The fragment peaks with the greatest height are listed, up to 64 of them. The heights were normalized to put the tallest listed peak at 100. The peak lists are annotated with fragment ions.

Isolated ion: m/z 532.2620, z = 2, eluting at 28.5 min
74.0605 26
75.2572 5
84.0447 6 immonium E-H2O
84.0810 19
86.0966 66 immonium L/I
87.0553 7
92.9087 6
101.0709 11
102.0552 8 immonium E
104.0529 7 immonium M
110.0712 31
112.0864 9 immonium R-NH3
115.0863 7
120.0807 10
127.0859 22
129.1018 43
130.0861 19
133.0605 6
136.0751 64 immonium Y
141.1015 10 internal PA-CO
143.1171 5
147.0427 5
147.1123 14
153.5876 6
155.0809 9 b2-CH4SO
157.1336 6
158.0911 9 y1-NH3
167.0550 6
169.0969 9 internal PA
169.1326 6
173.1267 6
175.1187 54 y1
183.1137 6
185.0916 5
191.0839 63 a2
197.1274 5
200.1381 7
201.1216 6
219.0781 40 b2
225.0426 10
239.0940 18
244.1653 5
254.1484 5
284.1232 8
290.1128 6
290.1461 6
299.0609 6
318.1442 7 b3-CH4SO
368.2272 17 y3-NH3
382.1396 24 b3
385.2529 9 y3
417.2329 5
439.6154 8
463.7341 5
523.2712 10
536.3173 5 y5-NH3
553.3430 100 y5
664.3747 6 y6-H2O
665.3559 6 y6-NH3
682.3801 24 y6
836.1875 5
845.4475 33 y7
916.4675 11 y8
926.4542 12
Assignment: M[+15.9949]AYEPAPIR - almost certain
Molecular formula: C47H74N12O14S; Monoisotopic mass: 1062.5168 Da; Explained intensity: 60%; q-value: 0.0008

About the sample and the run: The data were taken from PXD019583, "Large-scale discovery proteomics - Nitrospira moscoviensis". organism=Nitrospira moscoviensis. Experimental condition: run type: fraction series; strain: M-1; genome: NZ_CP011801.1; material: cells; medium: NOB mineral salts medium with nitrite; setting: membrane bioreactor, steady state; extract: soluble protein fraction, high pH reversed-phase fractionated; fraction: high pH fraction 3. Digestion protease: trypsin. The measurements were made on Q Exactive.